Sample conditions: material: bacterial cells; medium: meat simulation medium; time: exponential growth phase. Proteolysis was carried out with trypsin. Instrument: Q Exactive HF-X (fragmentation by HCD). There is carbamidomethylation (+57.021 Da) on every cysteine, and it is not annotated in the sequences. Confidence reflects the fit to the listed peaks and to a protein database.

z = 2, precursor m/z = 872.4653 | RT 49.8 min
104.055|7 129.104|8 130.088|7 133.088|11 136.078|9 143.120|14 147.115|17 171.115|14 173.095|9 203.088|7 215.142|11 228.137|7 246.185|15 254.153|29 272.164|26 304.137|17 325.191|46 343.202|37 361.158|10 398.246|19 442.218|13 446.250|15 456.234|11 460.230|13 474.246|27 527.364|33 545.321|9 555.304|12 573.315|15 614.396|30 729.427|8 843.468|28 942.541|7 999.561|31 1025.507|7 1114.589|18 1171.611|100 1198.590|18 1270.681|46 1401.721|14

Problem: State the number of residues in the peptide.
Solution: Residues: 18.

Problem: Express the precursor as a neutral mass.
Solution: The expression (m/z − 1.00728) × 2 evaluates to 1742.916 Da.

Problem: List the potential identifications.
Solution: GITAMVGDGVNDSPALVK
Estimated probability: 99%

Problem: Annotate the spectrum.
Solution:
104.055  imm M
129.104  y1-H2O
130.088  y1-NH3
143.120  a2
147.115  y1
171.115  b2
173.095  internal TA
203.088  internal AM
215.142  internal IT
246.185  y2
254.153  b3-H2O
272.164  b3
304.137  internal TAM
325.191  b4-H2O
343.202  b4
446.250  a5
456.234  b5-H2O
474.246  b5
527.364  y5
545.321  a6
555.304  b6-H2O
573.315  b6
614.396  y6
729.427  y7
843.468  y8
942.541  y9
999.561  y10
1114.589  y11
1171.611  y12
1270.681  y13
1401.721  y14

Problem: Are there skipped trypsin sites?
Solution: No missed cleavages.